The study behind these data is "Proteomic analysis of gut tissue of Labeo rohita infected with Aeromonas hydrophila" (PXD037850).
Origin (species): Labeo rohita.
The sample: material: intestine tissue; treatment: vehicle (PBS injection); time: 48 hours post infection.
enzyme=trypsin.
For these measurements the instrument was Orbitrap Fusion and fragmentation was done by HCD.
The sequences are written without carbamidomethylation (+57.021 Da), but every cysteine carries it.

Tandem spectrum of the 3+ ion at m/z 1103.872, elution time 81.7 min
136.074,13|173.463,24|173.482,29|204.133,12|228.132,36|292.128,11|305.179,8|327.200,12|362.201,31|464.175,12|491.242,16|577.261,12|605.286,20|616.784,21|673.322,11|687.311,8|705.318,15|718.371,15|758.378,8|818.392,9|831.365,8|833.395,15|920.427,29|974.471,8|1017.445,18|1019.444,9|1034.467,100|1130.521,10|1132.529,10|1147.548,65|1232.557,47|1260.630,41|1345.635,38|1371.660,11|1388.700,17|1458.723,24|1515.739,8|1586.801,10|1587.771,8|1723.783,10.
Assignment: LNVSTSKDEEEILGAN(deam)GYQLINSDLNEGTGK (probable, 90%)
Modifications: deamidation on N16 | Calculated monoisotopic mass: 3308.5896 Da | Intensity explained: 82% | Cleavages seen: 20 of 30 | Protein: MABP domain-containing protein (ROHU_029279, A0A498M030) | Residues: 9-39 | Species: Labeo rohita | Measured neutral mass: 3308.594 Da
Fragment annotation:
136.074,13 imm Y|173.463,24 ?|173.482,29 ?|204.133,12 y2|228.132,36 b2|292.128,11 internal YQ|305.179,8 y3|327.200,12 b3|362.201,31 y4|464.175,12 internal N(deam)GYQ|491.242,16 y5|577.261,12 ?|605.286,20 y6|616.784,21 b11++|673.322,11 b12++|687.311,8 ?|705.318,15 ?|718.371,15 y7|758.378,8 b14++|818.392,9 ?|831.365,8 ?|833.395,15 y8|920.427,29 y9|974.471,8 b9|1017.445,18 y10-NH3|1019.444,9 ?|1034.467,100 y10|1130.521,10 y11-NH3|1132.529,10 ?|1147.548,65 y11|1232.557,47 b11|1260.630,41 y12|1345.635,38 b12|1371.660,11 y13-NH3|1388.700,17 y13|1458.723,24 b13|1515.739,8 b14|1586.801,10 ?|1587.771,8 ?|1723.783,10 y16.